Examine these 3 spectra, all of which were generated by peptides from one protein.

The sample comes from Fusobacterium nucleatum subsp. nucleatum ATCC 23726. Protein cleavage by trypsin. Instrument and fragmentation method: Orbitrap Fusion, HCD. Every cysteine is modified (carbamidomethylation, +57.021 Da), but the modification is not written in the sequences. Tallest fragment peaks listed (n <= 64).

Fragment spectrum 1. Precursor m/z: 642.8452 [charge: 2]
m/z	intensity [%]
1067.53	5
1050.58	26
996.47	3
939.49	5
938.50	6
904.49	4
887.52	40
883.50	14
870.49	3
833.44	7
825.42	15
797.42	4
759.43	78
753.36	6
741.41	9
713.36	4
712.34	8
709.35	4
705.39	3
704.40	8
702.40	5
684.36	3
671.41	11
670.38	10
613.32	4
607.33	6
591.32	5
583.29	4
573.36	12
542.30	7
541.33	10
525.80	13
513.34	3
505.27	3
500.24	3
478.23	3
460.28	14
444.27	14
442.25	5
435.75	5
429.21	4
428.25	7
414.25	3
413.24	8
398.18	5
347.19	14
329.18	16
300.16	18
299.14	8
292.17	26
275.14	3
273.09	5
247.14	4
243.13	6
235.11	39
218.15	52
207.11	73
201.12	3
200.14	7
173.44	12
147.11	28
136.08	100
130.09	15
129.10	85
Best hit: AYYKGELLEAK (near certain)
Fragment matches:
mz,ion
147.11,y(1)
218.15,y(2)
347.19,y(3)
460.28,y(4)
573.36,y(5)
702.40,y(6)
759.43,y(7)
887.52,y(8)
444.27,y(8)^2
1050.58,y(9)
525.80,y(9)^2
607.33,y(10)^2
235.11,b(2)
398.18,b(3)
583.29,b(5)
712.34,b(6)
825.42,b(7)
938.50,b(8)
1067.53,b(9)
129.10,y(1)-18
130.09,y(1)-17
200.14,y(2)-18
201.12,y(2)-17
329.18,y(3)-18
741.41,y(7)-18
870.49,y(8)-17
435.75,y(8)-17^2
207.11,a(2)
797.42,a(7)
243.13,internal EL
292.17,internal YK
300.16,internal GEL
413.24,internal GELL
428.25,internal KGEL
478.23,internal YKGE
136.08,immonium Y

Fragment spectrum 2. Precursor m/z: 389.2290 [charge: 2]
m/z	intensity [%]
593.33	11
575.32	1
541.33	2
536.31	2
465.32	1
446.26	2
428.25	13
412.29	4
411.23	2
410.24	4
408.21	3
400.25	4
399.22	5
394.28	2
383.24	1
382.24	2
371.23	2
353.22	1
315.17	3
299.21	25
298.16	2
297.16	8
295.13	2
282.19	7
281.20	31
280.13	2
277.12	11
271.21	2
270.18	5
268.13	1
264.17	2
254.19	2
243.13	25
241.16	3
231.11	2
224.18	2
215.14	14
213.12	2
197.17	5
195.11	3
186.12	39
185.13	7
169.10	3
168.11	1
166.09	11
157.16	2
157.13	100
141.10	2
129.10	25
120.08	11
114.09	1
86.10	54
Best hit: AIGKLEF (very likely)
Fragment matches:
mz,ion
166.09,y(1)
295.13,y(2)
408.21,y(3)
536.31,y(4)
593.33,y(5)
185.13,b(2)
277.12,y(2)-18
575.32,y(5)-18
353.22,b(4)-17
465.32,b(5)-18
157.13,a(2)
186.12,internal GK
215.14,internal LE-28
243.13,internal LE
299.21,internal IGK
371.23,internal KLE
412.29,internal IGKL
428.25,internal GKLE
86.10,immonium L/I
120.08,immonium F

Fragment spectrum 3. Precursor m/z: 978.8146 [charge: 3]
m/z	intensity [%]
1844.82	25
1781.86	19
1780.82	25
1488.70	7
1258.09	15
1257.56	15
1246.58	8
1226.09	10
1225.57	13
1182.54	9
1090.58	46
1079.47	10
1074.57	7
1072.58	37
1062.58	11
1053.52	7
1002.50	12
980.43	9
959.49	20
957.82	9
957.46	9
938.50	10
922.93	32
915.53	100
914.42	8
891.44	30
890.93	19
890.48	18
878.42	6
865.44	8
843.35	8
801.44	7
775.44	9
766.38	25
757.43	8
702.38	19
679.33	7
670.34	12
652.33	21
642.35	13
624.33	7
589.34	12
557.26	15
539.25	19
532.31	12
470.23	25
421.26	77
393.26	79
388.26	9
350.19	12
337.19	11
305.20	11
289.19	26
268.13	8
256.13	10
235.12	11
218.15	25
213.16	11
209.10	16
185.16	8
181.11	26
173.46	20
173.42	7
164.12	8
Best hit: VLAHPASVDSIPTSANQEDHVSM[Oxidation]GSVAAK (near certain)
Fragment matches:
mz,ion
218.15,y(2)
289.19,y(3)
388.26,y(4)
532.31,y(6)
766.38,y(8)
865.44,y(9)
1002.50,y(10)
1246.58,y(12)
1488.70,y(14)
1844.82,y(18)
922.93,y(18)^2
213.16,b(2)
421.26,b(4)
589.34,b(6)
775.44,b(8)
890.48,b(9)
1090.58,b(11)
702.38,y(8)-64
938.50,y(10)-64
890.93,y(18)-64^2
914.42,y(18)-17^2
757.43,b(8)-18
959.49,b(10)-18
1072.58,b(11)-18
185.16,a(2)
393.26,a(4)
256.13,internal PAS
470.23,internal PASVD
557.26,internal PASVDS

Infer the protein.
Histidine ammonia-lyase 1 (hutH1, Q8RFC2).

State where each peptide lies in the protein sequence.
AYYKGELLEAK (167-177), VLAHPASVDSIPTSANQEDHVSMGSVAAK (402-430), AIGKLEF (510-516).

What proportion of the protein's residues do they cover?
9% coverage, from 47 of 516 residues.